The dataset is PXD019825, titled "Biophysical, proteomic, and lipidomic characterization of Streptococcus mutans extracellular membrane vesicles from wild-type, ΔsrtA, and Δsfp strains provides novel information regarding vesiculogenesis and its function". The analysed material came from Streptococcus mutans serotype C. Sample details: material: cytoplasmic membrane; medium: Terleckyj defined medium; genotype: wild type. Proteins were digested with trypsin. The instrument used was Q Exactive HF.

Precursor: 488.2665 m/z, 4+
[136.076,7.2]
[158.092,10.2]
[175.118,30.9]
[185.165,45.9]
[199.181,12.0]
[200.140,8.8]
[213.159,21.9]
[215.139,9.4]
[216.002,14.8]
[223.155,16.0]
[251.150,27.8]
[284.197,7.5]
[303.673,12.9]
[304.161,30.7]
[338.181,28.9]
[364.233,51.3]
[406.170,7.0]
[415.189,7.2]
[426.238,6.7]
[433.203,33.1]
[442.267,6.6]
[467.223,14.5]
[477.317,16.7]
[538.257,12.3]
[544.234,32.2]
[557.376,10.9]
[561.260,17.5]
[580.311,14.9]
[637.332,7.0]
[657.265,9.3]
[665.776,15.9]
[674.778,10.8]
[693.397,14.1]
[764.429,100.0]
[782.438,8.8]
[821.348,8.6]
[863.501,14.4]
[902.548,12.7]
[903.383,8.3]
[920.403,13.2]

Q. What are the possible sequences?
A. IIHLPTNIKVEMQEER (prob. 0.99)

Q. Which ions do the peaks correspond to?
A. 364.233 b3 | 433.203 y3 | 544.234 y4-17 | 175.118 y1 | 304.161 y2 | 561.260 y4 | 477.317 b4 | 920.403 y7 | 902.548 b8 | 199.181 a2 | 158.092 y1-17 | 821.348 y6 | 903.383 y7-17 | 415.189 y3-18

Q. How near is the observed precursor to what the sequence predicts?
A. Compared with the calculated m/z (488.2674), the error amounts to -1.8 ppm.

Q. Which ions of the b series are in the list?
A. b3, b4 and b8.

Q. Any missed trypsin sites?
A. 1, on the C-terminal side of K9.

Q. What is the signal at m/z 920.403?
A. For m/z 920.403, the assignment is y7: the last 7 residues (VEMQEER), charge 1+.